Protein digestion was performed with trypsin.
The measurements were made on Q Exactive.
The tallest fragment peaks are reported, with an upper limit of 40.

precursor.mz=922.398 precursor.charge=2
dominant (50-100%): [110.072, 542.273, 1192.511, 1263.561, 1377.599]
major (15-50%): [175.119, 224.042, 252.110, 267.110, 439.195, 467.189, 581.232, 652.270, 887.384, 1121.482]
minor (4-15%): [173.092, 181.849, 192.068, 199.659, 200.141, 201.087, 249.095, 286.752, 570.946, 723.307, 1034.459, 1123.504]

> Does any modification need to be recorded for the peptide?
No, none to report.

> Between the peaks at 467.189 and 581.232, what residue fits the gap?
For a gap of 114.043, the match is asparagine (N), with residue mass 114.043.

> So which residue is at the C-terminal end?
Arginine, i.e. R.

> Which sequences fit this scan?
  AEEHNAASFTEDGFYR (99%)

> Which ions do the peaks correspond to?
175.119 is y1; 542.273 is y4; 887.384 is y7; 1034.459 is y8; 1121.482 is y9; 1263.561 is y11; 1377.599 is y12; 201.087 is b2; 467.189 is b4; 581.232 is b5; 652.270 is b6; 723.307 is b7; 173.092 is a2; 439.195 is a4; 252.110 is int(HN); 267.110 is int(EH); 110.072 is immonium H

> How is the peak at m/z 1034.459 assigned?
It is y8 at m/z 1034.459: the last 8 residues (FTEDGFYR), charge 1+.